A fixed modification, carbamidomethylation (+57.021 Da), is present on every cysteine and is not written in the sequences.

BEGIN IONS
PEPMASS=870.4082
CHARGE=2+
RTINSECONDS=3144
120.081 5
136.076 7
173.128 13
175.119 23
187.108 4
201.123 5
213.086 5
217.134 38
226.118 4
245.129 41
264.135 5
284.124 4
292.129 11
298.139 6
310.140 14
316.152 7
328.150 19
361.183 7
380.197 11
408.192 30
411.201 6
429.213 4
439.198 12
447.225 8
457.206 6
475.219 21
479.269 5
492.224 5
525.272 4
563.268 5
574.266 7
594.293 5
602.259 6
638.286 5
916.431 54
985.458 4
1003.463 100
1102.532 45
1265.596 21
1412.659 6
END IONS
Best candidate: [Acetyl]-STPFYVSPQQAMADR
Confidence in the match: high, 99%
Formula: C76H114N20O25S
Calculated mass: 1738.7985 Da
Mass error: +1.9 ppm
Intensity explained: 81%
Backbone bonds with an ion: 8 of 14
Source protein: Proteasome subunit alpha (prcA, A0ABY6I2K3)
Stretches of unproven order: S1-P3, P8-A11, A13-D14
Fragment annotation: 120.08 (imm. F) | 136.08 (imm. Y) | 175.12 (y_1) | 187.11 (int. VS) | 213.09 (b_2-H2O) | 217.13 (int. PF-CO) | 226.12 (int. PQ) | 245.13 (int. PF) | 310.14 (b_3-H2O) | 328.15 (b_3) | 361.18 (y_3) | 408.19 (int. PFY) | 447.23 (a_4) | 457.21 (b_4-H2O) | 475.22 (b_4) | 492.22 (y_4) | 594.29 (int. PFYVS) | 638.29 (b_5) | 916.43 (y_8) | 985.46 (y_9-H2O) | 1003.46 (y_9) | 1102.53 (y_10) | 1265.60 (y_11) | 1412.66 (y_12)

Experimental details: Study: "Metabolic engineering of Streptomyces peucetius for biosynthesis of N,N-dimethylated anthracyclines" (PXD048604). Organism(s): Streptomyces peucetius subsp. caesius. Peptides were generated by digestion with trypsin. Mass spectrometer: Q Exactive HF. Fragmentation method: HCD.